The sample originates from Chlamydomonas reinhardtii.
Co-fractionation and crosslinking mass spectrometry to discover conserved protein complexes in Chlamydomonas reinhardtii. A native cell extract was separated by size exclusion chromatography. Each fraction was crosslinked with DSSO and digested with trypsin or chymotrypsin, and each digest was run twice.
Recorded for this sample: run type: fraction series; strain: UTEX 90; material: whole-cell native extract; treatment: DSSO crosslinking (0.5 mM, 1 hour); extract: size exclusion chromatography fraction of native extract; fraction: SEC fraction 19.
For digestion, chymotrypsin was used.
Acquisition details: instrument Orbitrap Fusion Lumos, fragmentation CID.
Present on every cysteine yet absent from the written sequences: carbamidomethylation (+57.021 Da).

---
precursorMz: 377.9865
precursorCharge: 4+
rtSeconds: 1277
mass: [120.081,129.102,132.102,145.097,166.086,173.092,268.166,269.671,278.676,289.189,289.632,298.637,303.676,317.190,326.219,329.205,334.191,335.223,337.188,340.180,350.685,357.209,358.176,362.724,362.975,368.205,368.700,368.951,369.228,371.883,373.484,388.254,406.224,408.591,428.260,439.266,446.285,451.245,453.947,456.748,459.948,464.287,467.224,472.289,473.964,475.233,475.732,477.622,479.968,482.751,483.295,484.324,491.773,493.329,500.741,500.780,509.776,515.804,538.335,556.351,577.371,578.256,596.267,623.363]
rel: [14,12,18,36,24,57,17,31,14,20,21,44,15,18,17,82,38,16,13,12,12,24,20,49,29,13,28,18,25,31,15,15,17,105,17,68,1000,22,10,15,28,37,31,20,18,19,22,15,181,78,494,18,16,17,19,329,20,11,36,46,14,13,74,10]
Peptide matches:
1) ATIARLAKQPAQKL (99%)
Modifications: none
Elemental formula: C67H121N21O18
Theoretical neutral mass: 1507.9198 Da
Intensity explained: 43%
Bonds covered: 7 of 13
From protein: Uncharacterized protein (CHLRE_06g272850v5, A8HVP7)
Position in protein: 187-200
Peaks accounted for: [(132.10, "y1"), (388.25, "y3"), (278.68, "y5++"), (408.59, "y11+++"), (446.29, "y12+++"), (479.97, "y13+++"), (173.09, "b2"), (357.21, "b4"), (459.95, "b13+++"), (334.19, "y6-NH3++"), (268.17, "b3-H2O"), (145.10, "a2"), (373.48, "parent-H2O++++")]